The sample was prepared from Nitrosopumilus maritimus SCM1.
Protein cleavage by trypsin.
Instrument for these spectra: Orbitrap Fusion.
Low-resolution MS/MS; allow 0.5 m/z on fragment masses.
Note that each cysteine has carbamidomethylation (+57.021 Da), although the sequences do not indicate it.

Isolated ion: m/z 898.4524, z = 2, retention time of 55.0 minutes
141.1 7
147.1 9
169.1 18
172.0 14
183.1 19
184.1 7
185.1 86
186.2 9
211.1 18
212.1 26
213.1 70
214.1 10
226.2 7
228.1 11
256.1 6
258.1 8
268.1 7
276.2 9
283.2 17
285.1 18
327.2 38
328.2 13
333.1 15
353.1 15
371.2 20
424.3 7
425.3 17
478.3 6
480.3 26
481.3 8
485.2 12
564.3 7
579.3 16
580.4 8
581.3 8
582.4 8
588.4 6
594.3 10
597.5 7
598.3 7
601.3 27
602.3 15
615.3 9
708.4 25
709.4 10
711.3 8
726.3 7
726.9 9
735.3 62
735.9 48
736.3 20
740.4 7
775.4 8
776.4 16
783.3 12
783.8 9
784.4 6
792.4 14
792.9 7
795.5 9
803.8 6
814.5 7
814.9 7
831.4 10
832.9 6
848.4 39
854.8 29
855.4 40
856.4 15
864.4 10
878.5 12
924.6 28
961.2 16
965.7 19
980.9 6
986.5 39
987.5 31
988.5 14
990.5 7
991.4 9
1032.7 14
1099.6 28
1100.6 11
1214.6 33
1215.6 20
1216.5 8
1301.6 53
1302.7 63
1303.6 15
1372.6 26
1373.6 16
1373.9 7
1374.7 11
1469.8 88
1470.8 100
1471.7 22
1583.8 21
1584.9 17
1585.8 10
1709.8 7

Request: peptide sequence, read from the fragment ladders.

Precursor record: m/z 898.4524 | charge 2+ | neutral mass 1794.890 Da.

y series, C-terminal residue first, counted from water plus a proton (19.018):
y1 147.1: +128.1 = K/Q
y2 276.2: +129.1 = E
y3 333.1: +56.9 = G
y4 480.3: +147.2 = F
y5 579.3: +99.0 = V
y6 708.4: +129.1 = E
y7 855.4: +147.0 = F
y8 986.5: +131.1 = M
y9 1099.6: +113.1 = L/I
y10 1214.6: +115.0 = D
y11 1301.6: +87.0 = S
y12 1372.6: +71.0 = A
y13 1469.8: +97.2 = P
y14 1583.8: +114.0 = N
The gap from the last y ion to the whole peptide (MH+) is 212.1, which corresponds to possibly D + P, or L/I + V (order not shown)

With a proton (1.007) as the starting point, the b ladder from the N-terminus reads:
b2 213.1: +212.1 = possibly D + P, or L/I + V (order not shown)
b3 327.2: +114.1 = N
b4 424.3: +97.1 = P
b6 582.4: +158.1 = possibly A + S, or G + T (order not shown)

That gives {212.1}NPASDLMFEVFGE(K/Q); these steps do not settle the rest. I and L are not distinguished.

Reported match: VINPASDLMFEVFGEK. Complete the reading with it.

The gap of 212.1 is VI, calculated 212.152.
Its calculated mass is 1794.886 Da, and the precursor gives 1794.890.

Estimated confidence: 99%
Ions assigned: 147.1: y1 | 185.1: a2 | 213.1: b2 | 258.1: y2-H2O | 276.2: y2 | 327.2: b3 | 333.1: y3 | 424.3: b4 | 478.3: b5-NH3 | 480.3: y4 | 481.3: y4 13C | 564.3: b6-H2O | 579.3: y5 | 580.4: y5 13C | 582.4: b6 | 708.4: y6 | 709.4: y6 13C | 735.3: y13²⁺ | 792.9: y14²⁺ | 855.4: y7 | 856.4: y7 13C | 924.6: b9-NH3 | 986.5: y8 | 1099.6: y9 | 1100.6: y9 13C | 1214.6: y10 | 1215.6: y10 13C | 1301.6: y11 | 1372.6: y12 | 1373.6: y12 13C | 1469.8: y13 | 1470.8: y13 13C | 1583.8: y14 | 1584.9: y14 13C